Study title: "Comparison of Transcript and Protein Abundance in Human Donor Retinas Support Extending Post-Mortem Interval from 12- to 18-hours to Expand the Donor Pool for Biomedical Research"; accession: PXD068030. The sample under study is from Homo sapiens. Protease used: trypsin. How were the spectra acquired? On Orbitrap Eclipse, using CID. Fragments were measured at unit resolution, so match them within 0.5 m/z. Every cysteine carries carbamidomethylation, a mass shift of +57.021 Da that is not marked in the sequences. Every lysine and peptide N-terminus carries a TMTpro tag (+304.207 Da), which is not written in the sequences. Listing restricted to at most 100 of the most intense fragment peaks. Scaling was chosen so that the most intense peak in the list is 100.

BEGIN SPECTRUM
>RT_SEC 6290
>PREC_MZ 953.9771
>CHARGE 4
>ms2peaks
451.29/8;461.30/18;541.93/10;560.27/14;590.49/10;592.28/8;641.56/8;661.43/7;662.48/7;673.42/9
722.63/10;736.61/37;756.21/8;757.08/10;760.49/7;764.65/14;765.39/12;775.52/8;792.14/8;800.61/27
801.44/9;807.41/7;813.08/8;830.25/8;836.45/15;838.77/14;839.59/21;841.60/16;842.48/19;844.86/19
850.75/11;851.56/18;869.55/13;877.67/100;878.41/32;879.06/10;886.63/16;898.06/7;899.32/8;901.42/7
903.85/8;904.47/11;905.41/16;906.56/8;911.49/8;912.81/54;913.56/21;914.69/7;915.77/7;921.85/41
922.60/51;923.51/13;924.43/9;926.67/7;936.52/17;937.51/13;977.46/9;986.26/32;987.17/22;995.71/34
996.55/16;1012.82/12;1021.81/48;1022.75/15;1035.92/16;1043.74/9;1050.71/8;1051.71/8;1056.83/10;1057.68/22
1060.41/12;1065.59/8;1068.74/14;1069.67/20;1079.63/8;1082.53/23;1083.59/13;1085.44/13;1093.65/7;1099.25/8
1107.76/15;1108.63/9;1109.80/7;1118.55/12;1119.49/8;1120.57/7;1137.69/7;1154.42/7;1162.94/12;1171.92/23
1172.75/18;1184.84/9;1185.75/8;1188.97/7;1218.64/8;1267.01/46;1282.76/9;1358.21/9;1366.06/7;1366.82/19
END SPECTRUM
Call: ATIANM(ox)CPEYGATAAFFPVDEVSITYLVQTGR (0.99)
Mods: oxidation on M6
Molecular formula: C164[13C]7H263N39[15N]2O53S2
Calculated monoisotopic mass: 3811.8762 Da
Error: +0.8 ppm
Explained intensity: 30%
Bonds covered: 16 of 31
Residues whose order the peaks leave open: A1-I3, P8-Y10, G11-A12, T13-A14, F17-V22, I24-T25, Q29-R32
What each peak is: 912.81 = y16²⁺; 922.60 = b6; 1021.81 = y18²⁺; 736.61 = b10²⁺; 995.71 = b16²⁺; 986.26 = y17²⁺; 1171.92 = y22²⁺; 1082.53 = b7; 461.30 = y4; 836.45 = y7; 1107.76 = y20²⁺; 560.27 = y5; 1083.59 = b7+i; 923.51 = b6+i; 590.49 = b3; 673.42 = y6; 775.52 = b5; 1065.59 = b7-NH3; 1050.71 = y9; 1218.64 = y11-H2O; 661.43 = b4; 1137.69 = y10